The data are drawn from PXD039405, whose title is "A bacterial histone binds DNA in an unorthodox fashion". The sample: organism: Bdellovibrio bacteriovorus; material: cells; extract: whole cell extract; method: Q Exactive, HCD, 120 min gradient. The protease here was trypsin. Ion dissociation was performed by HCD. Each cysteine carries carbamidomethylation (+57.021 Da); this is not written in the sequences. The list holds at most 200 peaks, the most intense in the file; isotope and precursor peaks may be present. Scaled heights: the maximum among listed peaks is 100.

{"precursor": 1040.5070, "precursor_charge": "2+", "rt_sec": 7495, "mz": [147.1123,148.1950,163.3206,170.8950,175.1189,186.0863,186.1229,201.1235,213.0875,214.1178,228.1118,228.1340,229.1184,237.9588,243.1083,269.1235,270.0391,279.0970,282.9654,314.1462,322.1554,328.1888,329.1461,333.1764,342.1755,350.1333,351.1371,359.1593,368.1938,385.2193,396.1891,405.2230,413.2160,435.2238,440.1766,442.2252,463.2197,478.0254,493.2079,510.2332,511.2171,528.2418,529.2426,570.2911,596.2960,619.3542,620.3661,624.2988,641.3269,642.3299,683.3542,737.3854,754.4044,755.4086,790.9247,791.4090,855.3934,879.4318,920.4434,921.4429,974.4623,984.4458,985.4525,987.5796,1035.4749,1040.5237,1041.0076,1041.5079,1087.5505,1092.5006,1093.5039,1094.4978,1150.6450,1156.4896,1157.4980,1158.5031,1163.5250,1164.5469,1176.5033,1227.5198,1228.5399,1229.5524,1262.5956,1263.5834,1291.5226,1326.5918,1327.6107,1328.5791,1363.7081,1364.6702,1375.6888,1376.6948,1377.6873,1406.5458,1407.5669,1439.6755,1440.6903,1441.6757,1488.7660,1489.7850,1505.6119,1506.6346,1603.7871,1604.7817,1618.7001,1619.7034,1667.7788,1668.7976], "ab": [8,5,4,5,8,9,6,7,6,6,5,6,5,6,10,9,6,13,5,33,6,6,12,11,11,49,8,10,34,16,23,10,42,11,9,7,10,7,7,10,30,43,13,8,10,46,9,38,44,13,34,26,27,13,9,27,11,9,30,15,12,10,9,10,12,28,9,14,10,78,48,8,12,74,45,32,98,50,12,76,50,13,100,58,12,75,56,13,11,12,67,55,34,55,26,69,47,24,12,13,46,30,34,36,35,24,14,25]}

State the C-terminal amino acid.
Arginine, written R.

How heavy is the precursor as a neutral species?
Applying (m/z − 1.00728) × 2 yields 2078.999 Da.

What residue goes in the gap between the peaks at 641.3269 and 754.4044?
The two peaks differ by 113.0775; this matches leucine or isoleucine (L/I), residue mass 113.0841.

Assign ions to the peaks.
  175.1189 y1 +R
  322.1554 y2 +M(+15.99)
  683.3542 y5 +TLF
  855.3934 y7 +GD
  984.4458 y8 +E
  1156.4896 y10 +GD
  1227.5198 y11 +A
  1326.5918 y12 +V
  1439.6755 y13 +I
  1667.7788 y15 +DI
  314.1462 b4
  413.2160 b5 +V
  528.2418 b6 +D
  641.3269 b7 +I
  754.4044 b8 +I
  405.2230 y3-CH4SO
  619.3542 y5-CH4SO
  791.4090 y7-CH4SO
  920.4434 y8-CH4SO
  1035.4749 y9-CH4SO
  1092.5006 y10-CH4SO
  1163.5250 y11-CH4SO
  1262.5956 y12-CH4SO
  1375.6888 y13-CH4SO
  1488.7660 y14-CH4SO
  1603.7871 y15-CH4SO
  396.1891 b5-NH3
  510.2332 b6-H2O
  511.2171 b6-NH3
  624.2988 b7-NH3
  737.3854 b8-NH3
  385.2193 a5
  228.1340 internal VAG
  243.1083 internal GAN
  328.1888 internal VDI
  329.1461 internal NVD
  342.1755 internal GANV
  529.2426 b6 M+1
  642.3299 b7 M+1
  755.4086 b8 M+1
  921.4429 y8-CH4SO M+1
  985.4525 y8 M+1
  1093.5039 y10-CH4SO M+1
  1094.4978 y10-CH4SO M+2
  1157.4980 y10 M+1
  1158.5031 y10 M+2
  1376.6948 y13-CH4SO M+1
  1377.6873 y13-CH4SO M+2
  1440.6903 y13 M+1
  1604.7817 y15-CH4SO M+1

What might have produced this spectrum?
AGANVDIIVAGDEGDTLFM(+15.99)R (prob. 99%)

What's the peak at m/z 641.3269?
m/z 641.3269 is identified as b7, representing the first 7 residues (AGANVDI), charge 1+.